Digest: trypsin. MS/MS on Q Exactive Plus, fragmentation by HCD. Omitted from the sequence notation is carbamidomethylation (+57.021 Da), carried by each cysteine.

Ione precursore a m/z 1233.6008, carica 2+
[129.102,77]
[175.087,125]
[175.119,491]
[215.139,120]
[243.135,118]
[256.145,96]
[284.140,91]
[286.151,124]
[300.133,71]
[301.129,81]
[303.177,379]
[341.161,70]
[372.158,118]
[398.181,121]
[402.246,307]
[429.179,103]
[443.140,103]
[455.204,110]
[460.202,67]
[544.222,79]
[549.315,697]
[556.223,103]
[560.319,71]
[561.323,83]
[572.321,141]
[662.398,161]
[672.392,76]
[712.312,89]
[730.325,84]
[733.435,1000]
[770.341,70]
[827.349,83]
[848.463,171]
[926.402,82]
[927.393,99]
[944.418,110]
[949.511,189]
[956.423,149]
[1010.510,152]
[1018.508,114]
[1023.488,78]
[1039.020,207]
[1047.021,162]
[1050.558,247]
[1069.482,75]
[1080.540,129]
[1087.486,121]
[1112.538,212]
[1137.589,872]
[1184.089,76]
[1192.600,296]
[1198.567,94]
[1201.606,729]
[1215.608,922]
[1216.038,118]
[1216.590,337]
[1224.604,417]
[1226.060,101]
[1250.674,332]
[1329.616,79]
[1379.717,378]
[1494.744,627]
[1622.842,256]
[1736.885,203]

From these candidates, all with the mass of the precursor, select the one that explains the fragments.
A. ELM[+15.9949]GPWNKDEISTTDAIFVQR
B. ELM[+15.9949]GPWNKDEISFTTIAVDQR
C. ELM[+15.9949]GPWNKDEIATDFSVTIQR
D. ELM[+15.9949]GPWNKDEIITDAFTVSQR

Choose A, ELM[+15.9949]GPWNKDEISTTDAIFVQR. Matched b and y ions per candidate: 22 for A, 16 for B, 15 for C and 15 for D.

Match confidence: 99%
Fragment annotation:
mz,ion
733.435,y6+
1137.589,y10+
1201.606,precursor-CH4SO++
549.315,y4+
1494.744,y13+
175.119,y1+
1224.604,precursor-H2O++
303.177,y2+
1379.717,y12+
1250.674,y11+
402.246,y3+
1622.842,y14+
1050.558,y9+
1112.538,y19++
1039.020,y18++
1736.885,y15+
949.511,y8+
848.463,y7+
662.398,y5+
1010.510,y17++
1080.540,y19-CH4SO++
286.151,y2-NH3+
398.181,PWN internal
1087.486,b9+
215.139,a2+
372.158,b3-H2O+
243.135,b2+
455.204,GPWN internal
429.179,b4-H2O+
256.145,PW-CO internal
284.140,PW internal
712.312,b6-H2O+
730.325,b6+
301.129,WN internal
1329.616,b11+
1023.488,b9-CH4SO+
1069.482,b9-H2O+
341.161,GPW internal
770.341,PWNKDE internal